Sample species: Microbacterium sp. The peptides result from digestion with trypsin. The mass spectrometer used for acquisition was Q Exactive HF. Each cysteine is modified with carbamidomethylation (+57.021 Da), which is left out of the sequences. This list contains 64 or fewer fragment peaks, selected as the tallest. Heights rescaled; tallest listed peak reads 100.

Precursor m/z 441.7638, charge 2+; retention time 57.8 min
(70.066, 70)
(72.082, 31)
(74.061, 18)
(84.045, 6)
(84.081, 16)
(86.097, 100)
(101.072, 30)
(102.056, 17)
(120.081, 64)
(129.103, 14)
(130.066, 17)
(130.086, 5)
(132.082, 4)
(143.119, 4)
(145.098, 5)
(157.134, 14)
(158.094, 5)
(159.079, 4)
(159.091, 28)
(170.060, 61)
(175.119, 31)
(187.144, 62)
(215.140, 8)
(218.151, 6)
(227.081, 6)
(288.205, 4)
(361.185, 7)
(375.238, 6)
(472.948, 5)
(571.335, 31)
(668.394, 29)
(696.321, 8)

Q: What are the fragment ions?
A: immonium P (70.07); a1 (74.06); immonium L/I (86.10); y1-17 (158.09); immonium W (159.09); y1 (175.12); a2 (187.14); b2 (215.14); y2 (288.21); y4 (571.34); y5 (668.39)

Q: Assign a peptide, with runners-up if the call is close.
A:
1. TLPPWIR: fairly confident

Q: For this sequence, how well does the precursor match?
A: Calc. m/z 441.7634, error +0.8 ppm.

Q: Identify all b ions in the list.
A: b2.

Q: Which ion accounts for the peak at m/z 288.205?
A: The peak at m/z 288.205 is y2: the last 2 residues (IR), charge 1+.